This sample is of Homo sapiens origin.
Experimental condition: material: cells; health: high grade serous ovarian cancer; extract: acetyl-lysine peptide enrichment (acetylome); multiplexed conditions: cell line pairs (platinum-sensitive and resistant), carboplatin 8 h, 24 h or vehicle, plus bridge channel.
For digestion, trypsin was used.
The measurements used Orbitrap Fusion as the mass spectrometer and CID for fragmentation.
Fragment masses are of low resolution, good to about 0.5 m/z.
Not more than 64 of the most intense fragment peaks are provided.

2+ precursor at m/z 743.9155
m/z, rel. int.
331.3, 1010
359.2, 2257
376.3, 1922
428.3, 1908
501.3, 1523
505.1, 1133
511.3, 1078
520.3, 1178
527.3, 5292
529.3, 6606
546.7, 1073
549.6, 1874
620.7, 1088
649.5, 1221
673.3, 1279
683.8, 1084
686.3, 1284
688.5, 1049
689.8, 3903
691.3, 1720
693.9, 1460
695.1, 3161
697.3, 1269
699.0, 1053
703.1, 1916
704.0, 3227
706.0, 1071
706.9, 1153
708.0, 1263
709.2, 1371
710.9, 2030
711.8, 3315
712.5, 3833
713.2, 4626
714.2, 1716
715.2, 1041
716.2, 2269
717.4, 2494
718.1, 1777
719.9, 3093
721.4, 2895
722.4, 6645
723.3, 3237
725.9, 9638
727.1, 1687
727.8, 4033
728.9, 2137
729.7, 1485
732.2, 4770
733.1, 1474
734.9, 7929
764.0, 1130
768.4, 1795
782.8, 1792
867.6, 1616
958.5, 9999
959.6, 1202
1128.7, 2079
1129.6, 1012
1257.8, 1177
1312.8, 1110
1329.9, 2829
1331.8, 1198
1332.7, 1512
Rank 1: [TMT6plex]-EK[Acetyl]PAAVATAMAR (confidence 0.99)
Mods: a TMT 6/10/11-plex tag on the N-terminus and acetylation on K2
Elemental formula: C61[13C]4H112N17[15N]O19S
Calculated mass: 1485.8176 Da
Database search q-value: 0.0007
From protein: Fanconi anemia group I protein (FANCI, Q9NVI1)
Residues: 1231-1242
Taxon: Homo sapiens
Observed mass: 1485.816 Da
Peak annotations:
958.5,y10
734.9,precursor-H2O^2
529.3,b2
359.2,b1
1128.7,y11
768.4,b5
867.6,b6
501.3,a2
697.3,b4
959.6,y10+i
1312.8,b11
511.3,b2-H2O
1129.6,y11+i
331.3,a1